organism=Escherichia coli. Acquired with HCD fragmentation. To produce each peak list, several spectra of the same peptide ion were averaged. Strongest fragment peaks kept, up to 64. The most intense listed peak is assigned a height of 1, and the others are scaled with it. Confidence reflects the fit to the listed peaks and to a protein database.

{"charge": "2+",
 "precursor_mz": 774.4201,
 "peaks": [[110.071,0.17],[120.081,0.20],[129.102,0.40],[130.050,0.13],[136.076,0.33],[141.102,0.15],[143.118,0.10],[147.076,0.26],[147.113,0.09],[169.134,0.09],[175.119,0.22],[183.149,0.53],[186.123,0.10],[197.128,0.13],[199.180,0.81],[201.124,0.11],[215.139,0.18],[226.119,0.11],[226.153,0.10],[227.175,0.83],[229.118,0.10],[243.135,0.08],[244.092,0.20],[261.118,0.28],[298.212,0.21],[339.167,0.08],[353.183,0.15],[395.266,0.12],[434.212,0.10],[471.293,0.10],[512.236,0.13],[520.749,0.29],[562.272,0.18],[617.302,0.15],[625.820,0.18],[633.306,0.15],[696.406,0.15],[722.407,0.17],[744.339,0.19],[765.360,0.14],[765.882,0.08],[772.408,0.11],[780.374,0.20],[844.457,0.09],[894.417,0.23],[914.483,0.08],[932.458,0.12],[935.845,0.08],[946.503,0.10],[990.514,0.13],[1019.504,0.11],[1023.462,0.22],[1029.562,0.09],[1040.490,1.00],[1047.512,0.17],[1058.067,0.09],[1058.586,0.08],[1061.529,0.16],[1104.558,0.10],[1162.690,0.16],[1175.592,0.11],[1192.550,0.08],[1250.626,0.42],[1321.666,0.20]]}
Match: LIAPLPAQHQAFNQ, probability 99%
Molecular formula: C71H110N20O19 | Theoretical neutral mass: 1546.8256 Da | Share of listed intensity explained: 52% | Bond coverage: 7 of 13 | Organism: Escherichia coli | Order not fixed by the main ion series: P6-Q8, H9-F12
Peak labels: y1 +Q (147.076), y2 +N (261.118), y6 (744.339), y9 +PAQ (1040.490), y9^2 (520.749), y11 +PL (1250.626), y11^2 (625.820), y12 +A (1321.666), b2 +LI (227.175), b3 +A (298.212), b4 +P (395.266), y1-NH3 (130.050), y2-NH3 (244.092), y9-NH3 (1023.462), y9-NH3^2 (512.236), y11-NH3^2 (617.302), a2 (199.180), int PAQH (434.212), int PAQHQ (562.272), int PAQHQA (633.306), imm. H (110.071), imm. F (120.081)